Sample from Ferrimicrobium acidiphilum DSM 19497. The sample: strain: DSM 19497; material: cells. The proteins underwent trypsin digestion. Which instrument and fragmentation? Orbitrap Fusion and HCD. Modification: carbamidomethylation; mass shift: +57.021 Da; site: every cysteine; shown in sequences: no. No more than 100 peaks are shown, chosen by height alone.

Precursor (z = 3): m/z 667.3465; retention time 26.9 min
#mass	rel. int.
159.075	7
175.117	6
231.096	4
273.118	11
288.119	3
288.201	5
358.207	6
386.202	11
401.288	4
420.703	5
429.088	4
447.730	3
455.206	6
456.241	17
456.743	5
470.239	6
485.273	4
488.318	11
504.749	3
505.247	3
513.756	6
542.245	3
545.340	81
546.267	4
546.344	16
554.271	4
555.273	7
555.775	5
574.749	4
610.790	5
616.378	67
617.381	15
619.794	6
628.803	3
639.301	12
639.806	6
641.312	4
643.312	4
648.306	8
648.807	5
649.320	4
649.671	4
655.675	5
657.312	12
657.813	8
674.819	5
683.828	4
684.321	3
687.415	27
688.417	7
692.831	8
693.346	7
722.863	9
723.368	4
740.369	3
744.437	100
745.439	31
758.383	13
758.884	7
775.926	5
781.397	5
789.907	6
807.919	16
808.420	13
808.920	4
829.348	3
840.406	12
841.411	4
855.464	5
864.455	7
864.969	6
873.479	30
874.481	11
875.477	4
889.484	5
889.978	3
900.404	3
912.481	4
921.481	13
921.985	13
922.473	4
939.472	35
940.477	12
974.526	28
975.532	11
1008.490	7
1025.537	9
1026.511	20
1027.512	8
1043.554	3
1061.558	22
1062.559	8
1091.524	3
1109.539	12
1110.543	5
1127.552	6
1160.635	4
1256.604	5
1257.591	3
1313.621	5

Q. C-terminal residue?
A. R = arginine.

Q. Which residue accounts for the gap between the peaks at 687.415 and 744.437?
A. It works out to 57.022, which fits glycine (G) (residue mass 57.021).

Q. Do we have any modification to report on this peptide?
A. Yes. Reportable: oxidation on M8 and deamidation on Q12.

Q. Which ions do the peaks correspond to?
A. 175.117 y1; 288.201 y2; 401.288 y3; 488.318 y4; 545.340 y5; 616.378 y6; 687.415 y7; 744.437 y8; 873.479 y9; 974.526 y10; 1061.558 y11; 1160.635 y12; 722.863 y14^2; 758.383 y15^2; 807.919 y16^2; 864.455 y17^2; 921.481 y18^2; 159.075 b2; 273.118 b3; 386.202 b4; 485.273 b5; 840.406 b8; 420.703 b8^2; 939.472 b9; 470.239 b9^2; 1026.511 b10; 513.756 b10^2; 1127.552 b11; 1256.604 b12; 628.803 b12^2; 1313.621 b13; 657.312 b13^2; 692.831 b14^2; 855.464 y9-H2O; 1043.554 y11-H2O; 889.484 y18-CH4SO^2; 912.481 y18-H2O^2; 875.477 b9-CH4SO; 1008.490 b10-H2O; 504.749 b10-H2O^2; 1109.539 b11-H2O; 555.273 b11-H2O^2; 619.794 b12-H2O^2; 648.306 b13-H2O^2; 683.828 b14-H2O^2; 684.321 b14-NH3^2; 358.207 a4; 231.096 internal TQ[+0.9840]; 288.119 internal TQ[+0.9840]G; 455.206 internal VAHM[+15.9949]; 505.247 b10-H2O^2 M+1; 546.344 y5 M+1; 555.775 b11-H2O^2 M+1; 617.381 y6 M+1; 648.807 b13-H2O^2 M+1; 657.813 b13^2 M+1; 688.417 y7 M+1; 723.368 y14^2 M+1; 745.439 y8 M+1; 758.884 y15^2 M+1; 808.420 y16^2 M+1; 808.920 y16^2 M+2; 841.411 b8 M+1; 874.481 y9 M+1; 889.978 y18-CH4SO^2 M+1; 921.985 y18^2 M+1; 940.477 b9 M+1; 975.532 y10 M+1; 1027.512 b10 M+1; 1062.559 y11 M+1; 1110.543 b11-H2O M+1

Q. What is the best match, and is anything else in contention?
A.
1. SANLVAHM[+15.9949]VSTQ[+0.9840]GAAGSIIR [very high, 98%]

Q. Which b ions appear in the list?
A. b2, b3, b4, b5, b8, b9, b10, b11, b12, b13 and b14.

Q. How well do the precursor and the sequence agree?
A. The m/z should be 667.3458 in theory, so the error is +1.0 ppm.